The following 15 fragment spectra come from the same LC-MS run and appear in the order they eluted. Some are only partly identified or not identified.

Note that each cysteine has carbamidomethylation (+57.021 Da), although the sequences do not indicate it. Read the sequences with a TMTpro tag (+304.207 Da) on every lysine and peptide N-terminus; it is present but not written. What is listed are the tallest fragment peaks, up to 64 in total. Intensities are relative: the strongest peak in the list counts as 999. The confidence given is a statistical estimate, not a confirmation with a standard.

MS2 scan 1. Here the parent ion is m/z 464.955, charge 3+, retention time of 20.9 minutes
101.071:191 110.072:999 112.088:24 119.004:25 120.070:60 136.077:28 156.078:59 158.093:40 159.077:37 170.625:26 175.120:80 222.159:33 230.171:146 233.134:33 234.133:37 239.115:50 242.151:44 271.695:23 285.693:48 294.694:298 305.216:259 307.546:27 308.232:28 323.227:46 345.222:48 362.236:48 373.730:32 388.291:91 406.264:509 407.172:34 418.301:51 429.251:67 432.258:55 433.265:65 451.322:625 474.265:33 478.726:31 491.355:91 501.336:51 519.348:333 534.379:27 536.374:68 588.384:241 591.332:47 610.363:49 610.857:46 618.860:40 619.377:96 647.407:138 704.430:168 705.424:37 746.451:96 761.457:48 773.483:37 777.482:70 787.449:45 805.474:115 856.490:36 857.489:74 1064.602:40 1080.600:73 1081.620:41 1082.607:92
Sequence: TIQGTHK - fairly confident
Elemental formula: C49[13C]14H107N13[15N]4O17 | Source protein: S phase cyclin A-associated protein in the ER (Scaper, F8VQ70) | Position in protein: 55-61
Marked peaks: 101.071: immonium Q; 110.072: immonium H; 159.077: int. GT; 239.115: int. TH; 242.151: int. IQ; 294.694: y2++; 305.216: cleaved tag; 345.222: y3++; 373.730: y4++; 406.264: b1; 451.322: y1; 491.355: a2; 501.336: b2-H2O; 519.348: b2; 588.384: y2; 647.407: b3; 704.430: b4; 746.451: y4; 777.482: a5; 805.474: b5; 857.489: y5-NH3

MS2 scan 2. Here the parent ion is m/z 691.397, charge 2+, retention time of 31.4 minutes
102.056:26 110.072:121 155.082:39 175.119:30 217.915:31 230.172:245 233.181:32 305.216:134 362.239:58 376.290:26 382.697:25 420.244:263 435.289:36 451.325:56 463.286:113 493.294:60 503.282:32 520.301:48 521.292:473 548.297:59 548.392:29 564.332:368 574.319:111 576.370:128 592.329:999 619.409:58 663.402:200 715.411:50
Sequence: no reliable match

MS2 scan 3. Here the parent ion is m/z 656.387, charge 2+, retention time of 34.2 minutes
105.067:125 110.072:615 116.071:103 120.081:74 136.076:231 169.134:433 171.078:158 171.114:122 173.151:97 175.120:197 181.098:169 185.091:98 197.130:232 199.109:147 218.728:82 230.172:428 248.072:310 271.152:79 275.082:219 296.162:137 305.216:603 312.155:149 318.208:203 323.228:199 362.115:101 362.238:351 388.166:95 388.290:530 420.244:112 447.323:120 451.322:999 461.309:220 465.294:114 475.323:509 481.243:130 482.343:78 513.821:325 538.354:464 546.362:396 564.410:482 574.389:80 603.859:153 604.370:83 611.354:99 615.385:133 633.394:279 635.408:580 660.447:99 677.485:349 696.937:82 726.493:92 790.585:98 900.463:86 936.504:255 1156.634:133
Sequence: none found

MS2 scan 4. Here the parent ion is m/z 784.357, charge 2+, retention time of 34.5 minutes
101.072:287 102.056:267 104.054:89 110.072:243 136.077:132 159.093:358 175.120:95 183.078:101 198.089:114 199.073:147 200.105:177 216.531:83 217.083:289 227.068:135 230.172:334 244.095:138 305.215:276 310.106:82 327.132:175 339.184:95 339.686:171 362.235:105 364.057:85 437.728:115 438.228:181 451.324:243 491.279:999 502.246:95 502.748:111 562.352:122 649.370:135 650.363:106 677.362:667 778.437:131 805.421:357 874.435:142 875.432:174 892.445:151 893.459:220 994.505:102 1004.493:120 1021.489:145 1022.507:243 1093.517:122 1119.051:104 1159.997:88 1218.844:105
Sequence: not identified

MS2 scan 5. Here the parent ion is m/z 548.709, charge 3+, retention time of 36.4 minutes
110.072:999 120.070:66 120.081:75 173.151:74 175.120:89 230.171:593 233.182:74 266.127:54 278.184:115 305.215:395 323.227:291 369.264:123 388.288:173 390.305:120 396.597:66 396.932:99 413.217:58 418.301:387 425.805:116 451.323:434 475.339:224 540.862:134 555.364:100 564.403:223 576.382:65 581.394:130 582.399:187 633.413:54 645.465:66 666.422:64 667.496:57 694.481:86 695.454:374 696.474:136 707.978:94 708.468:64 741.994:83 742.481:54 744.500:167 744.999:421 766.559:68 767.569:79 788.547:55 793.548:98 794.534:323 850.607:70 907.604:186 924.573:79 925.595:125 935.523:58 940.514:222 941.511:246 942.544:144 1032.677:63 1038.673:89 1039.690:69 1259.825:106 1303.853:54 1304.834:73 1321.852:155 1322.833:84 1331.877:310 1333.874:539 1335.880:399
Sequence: unidentified

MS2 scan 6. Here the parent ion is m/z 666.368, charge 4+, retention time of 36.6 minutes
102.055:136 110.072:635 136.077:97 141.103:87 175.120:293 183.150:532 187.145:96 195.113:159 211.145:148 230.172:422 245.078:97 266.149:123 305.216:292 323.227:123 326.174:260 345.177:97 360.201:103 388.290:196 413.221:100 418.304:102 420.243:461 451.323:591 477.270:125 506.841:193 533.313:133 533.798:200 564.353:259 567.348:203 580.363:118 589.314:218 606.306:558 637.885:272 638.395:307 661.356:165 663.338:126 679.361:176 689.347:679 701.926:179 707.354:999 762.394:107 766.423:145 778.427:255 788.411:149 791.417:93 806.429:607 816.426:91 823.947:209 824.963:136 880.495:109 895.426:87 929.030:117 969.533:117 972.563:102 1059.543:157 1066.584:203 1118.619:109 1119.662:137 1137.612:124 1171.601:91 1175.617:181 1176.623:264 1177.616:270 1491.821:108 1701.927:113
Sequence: not identified

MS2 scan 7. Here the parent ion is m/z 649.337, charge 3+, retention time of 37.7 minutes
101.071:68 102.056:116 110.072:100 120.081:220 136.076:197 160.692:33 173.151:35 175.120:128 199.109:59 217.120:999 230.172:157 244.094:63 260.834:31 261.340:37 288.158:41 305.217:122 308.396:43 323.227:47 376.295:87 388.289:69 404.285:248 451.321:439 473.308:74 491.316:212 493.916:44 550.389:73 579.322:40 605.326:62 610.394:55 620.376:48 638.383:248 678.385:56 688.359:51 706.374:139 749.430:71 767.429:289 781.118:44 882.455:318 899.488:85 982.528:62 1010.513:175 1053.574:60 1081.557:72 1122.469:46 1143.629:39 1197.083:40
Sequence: unassigned

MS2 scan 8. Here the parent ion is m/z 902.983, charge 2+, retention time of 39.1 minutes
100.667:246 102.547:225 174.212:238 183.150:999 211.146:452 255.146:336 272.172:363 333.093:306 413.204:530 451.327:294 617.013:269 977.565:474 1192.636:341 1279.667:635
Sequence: unassigned

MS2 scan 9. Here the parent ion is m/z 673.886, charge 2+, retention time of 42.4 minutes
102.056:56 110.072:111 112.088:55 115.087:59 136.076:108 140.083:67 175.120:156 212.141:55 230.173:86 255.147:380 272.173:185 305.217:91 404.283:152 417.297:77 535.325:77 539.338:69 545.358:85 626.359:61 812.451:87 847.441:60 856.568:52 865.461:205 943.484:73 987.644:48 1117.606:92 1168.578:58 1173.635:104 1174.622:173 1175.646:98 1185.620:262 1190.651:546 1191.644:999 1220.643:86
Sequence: VMWSGPIPR - confident
Elemental formula: C56[13C]7H100N14[15N]2O14S | Source protein: CUB and sushi domain-containing protein 3 (Csmd3, Q80T79) | Position in protein: 882-890
Marked peaks: 112.088: immonium R-NH3; 175.120: y1; 255.147: y2-NH3; 272.173: y2; 305.217: cleaved tag; 404.283: b1; 535.325: b2; 539.338: y5; 626.359: y6; 812.451: y7; 847.441: b5-H2O; 865.461: b5; 943.484: y8

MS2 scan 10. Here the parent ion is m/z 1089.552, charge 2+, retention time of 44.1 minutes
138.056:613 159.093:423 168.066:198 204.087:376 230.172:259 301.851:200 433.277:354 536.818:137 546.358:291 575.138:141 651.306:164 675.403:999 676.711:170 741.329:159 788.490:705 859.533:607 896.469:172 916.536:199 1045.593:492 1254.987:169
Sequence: unknown

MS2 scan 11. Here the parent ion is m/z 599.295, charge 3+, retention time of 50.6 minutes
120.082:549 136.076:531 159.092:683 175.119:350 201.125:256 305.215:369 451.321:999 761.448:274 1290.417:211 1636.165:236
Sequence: not identified

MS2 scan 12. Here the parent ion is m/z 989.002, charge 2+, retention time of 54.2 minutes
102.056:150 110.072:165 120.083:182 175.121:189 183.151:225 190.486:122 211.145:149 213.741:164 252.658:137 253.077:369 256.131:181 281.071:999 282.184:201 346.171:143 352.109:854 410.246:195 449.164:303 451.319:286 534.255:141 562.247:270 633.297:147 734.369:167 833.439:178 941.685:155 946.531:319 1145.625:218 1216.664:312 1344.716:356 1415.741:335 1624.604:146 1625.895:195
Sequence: no reliable match

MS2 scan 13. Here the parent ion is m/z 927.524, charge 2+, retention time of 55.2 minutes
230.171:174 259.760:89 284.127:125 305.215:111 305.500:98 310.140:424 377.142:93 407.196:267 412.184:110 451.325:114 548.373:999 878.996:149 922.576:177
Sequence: no confident match

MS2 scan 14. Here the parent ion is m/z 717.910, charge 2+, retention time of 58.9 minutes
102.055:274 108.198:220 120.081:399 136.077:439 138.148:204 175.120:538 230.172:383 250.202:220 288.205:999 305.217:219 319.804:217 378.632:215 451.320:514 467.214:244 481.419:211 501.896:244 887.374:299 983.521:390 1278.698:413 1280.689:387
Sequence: unidentified

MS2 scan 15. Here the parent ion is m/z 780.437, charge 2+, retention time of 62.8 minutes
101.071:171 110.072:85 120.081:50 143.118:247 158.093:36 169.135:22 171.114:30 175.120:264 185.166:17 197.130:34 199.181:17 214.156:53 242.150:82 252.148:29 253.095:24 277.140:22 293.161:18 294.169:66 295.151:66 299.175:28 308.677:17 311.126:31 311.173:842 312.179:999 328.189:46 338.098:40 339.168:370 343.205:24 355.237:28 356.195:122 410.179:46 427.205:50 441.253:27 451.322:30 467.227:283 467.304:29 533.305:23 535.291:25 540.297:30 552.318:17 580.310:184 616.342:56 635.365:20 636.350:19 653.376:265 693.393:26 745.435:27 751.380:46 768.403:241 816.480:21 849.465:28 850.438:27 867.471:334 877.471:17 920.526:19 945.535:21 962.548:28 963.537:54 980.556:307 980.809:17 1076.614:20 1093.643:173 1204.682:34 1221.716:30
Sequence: unknown

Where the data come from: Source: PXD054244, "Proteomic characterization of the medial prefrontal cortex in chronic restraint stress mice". In terms of species, the sample is from Mus musculus. Chronic restraint stress was used to model depression in mice, and proteins of the medial prefrontal cortex were compared between stressed and control mice by TMT-labelled quantitative proteomics. Differential proteins were analysed for functional enrichment, pointing to synaptic function, autophagy and Wnt2b/beta-catenin signalling. Medial prefrontal cortex lysed in SDS buffer with protease inhibitors, reduced with DTT, alkylated with iodoacetamide, acetone precipitated, digested, TMT labelled; LC-MS/MS on Orbitrap Fusion Lumos. The sample: material: medial prefrontal cortex. Proteins were proteolysed with trypsin. Mass spectrometer: Orbitrap Fusion Lumos.